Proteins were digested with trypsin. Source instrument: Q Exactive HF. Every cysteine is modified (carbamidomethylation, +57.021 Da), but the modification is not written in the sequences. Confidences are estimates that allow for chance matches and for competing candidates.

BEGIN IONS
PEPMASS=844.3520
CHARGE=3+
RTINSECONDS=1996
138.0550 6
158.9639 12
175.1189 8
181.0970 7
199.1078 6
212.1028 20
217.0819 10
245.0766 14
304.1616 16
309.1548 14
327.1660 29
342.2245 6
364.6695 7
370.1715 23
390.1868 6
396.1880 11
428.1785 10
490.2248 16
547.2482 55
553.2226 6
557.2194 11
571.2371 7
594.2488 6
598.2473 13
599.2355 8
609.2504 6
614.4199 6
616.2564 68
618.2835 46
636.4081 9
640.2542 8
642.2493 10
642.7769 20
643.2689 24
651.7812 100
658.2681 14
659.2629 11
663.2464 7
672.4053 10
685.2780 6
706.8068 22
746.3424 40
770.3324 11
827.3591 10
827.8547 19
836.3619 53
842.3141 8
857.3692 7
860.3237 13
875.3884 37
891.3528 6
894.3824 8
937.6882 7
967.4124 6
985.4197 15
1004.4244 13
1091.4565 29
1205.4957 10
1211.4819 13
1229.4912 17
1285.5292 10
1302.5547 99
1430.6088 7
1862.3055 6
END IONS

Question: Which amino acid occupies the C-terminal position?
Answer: R (arginine).

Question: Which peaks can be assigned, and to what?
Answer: 175.1189 -> y1 | 304.1616 -> y2 | 490.2248 -> y4 | 547.2482 -> y5 | 618.2835 -> y6 | 746.3424 -> y7 | 875.3884 -> y8 | 1004.4244 -> y9 | 1091.4565 -> y10 | 1205.4957 -> y11 | 1302.5547 -> y12 | 651.7812 -> y12^2+ | 1430.6088 -> y13 | 836.3619 -> y16^2+ | 245.0766 -> b2 | 571.2371 -> b5 | 658.2681 -> b6 | 860.3237 -> b8 | 1229.4912 -> b12 | 364.6695 -> y7-H2O^2+ | 857.3692 -> y8-H2O | 594.2488 -> y11-H2O^2+ | 1285.5292 -> y12-NH3 | 642.7769 -> y12-H2O^2+ | 643.2689 -> y12-NH3^2+ | 706.8068 -> y13-H2O^2+ | 827.3591 -> y16-H2O^2+ | 827.8547 -> y16-NH3^2+ | 553.2226 -> b5-H2O | 640.2542 -> b6-H2O | 842.3141 -> b8-H2O | 1211.4819 -> b12-H2O | 217.0819 -> a2 | 181.0970 -> int PT-H2O | 199.1078 -> int PT | 212.1028 -> int PN | 309.1548 -> int PTQ-H2O | 327.1660 -> int PTQ | 370.1715 -> int PGSQ | 428.1785 -> int PNSE | 557.2194 -> int PNSEE | 616.2564 -> int PTQSSD | 685.2780 -> int PNSEEQ

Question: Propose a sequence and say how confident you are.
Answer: DEPTQSSDPGSQPNSEEQAGGEER (0.99)